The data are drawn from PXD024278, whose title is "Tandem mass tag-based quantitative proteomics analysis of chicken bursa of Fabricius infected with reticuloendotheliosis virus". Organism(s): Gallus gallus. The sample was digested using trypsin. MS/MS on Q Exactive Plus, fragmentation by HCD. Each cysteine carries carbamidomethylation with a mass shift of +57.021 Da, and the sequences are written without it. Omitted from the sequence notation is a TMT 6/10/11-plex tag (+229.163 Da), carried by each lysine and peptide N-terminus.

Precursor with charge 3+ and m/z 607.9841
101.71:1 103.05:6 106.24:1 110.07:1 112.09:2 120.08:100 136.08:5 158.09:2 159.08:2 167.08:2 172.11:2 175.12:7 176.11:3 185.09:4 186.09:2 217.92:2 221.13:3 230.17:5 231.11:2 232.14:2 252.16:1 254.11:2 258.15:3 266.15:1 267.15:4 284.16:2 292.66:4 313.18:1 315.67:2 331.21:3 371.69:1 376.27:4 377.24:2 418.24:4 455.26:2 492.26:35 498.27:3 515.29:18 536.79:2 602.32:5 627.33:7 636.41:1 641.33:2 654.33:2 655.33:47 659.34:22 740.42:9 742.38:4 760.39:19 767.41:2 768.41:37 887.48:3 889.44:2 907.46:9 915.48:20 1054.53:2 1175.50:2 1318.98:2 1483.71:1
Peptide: FDYIFFTGSPSVGR
Estimated confidence: firm, 99%
Close rivals: none found
Elemental formula: C84[13C]4H125N18[15N]O23
Precursor mass error: +0.2 ppm
Share of listed intensity explained: 88%
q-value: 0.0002
Measured neutral mass: 1820.930 Da
Labelled peaks:
| m/z | ion |
|---|---|
| 120.08 | Imm-F |
| 655.33 | b3+ |
| 768.41 | b4+ |
| 492.26 | b2+ |
| 659.34 | y7+ |
| 915.48 | b5+ |
| 760.39 | y8+ |
| 515.29 | y5+ |
| 907.46 | y9+ |
| 740.42 | a4+ |
| 175.12 | y1+ |
| 627.33 | a3+ |
| 602.32 | y6+ |
| 136.08 | Imm-Y |
| 230.17 | tag ion |
| 742.38 | y8-H2O+ |
| 418.24 | y4+ |
| 292.66 | y6-H2O++ |
| 185.09 | internal SP |
| 887.48 | a5+ |
| 258.15 | y5++ |
| 498.27 | y5-NH3+ |
| 331.21 | y3+ |
| 1054.53 | y10+ |
| 112.09 | Imm-R-NH3 |
| 641.33 | y7-H2O+ |
| 158.09 | y1-NH3+ |
| 284.16 | internal PSV |
| 159.08 | internal TG |
| 377.24 | b1+ |
| 232.14 | y2+ |
| 167.08 | internal SP-H2O |
| 266.15 | internal PSV-H2O |
| 371.69 | y8-H2O++ |